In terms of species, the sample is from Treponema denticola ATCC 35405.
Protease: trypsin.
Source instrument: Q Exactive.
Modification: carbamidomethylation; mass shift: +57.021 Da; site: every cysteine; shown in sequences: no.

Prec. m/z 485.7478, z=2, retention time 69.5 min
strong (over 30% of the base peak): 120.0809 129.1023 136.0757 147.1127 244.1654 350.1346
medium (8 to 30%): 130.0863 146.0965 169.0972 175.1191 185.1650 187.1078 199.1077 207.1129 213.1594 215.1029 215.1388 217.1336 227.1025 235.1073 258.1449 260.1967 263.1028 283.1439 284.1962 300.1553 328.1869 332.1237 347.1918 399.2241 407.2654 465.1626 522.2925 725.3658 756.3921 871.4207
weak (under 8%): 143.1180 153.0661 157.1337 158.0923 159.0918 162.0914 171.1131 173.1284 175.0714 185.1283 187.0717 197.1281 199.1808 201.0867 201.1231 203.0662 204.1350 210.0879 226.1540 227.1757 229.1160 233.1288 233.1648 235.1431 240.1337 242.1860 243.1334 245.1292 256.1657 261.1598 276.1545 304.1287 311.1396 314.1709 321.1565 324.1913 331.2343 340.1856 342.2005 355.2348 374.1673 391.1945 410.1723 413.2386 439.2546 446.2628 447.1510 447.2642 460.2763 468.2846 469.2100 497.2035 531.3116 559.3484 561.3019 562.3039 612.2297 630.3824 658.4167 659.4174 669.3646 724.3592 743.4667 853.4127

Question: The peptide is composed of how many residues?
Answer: It contains 8 residues.

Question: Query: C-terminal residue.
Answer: Lysine, symbol K.

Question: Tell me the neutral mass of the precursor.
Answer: 969.481 Da, i.e. (m/z − 1.00728) × 2.

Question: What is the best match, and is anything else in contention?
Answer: VDSFDFLK
Match probability: 99%

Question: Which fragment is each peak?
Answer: 120.0809 immonium F, 129.1023 y1-H2O, 130.0863 y1-NH3, 147.1127 y1, 187.1078 a2, 215.1029 b2, 242.1860 y2-H2O, 260.1967 y2, 332.1237 DSF-H2O internal, 350.1346 DSF internal, 407.2654 y3, 410.1723 FDF internal, 465.1626 DSFD internal, 497.2035 SFDF internal, 522.2925 y4, 669.3646 y5, 756.3921 y6, 853.4127 y7-H2O, 871.4207 y7

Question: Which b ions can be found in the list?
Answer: b2.

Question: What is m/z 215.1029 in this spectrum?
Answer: The peak at m/z 215.1029 is b2: the first 2 residues (VD), charge 1+.

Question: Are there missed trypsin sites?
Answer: It has none.

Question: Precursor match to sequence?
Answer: Against the calculated m/z of 485.7477, the error is +0.3 ppm.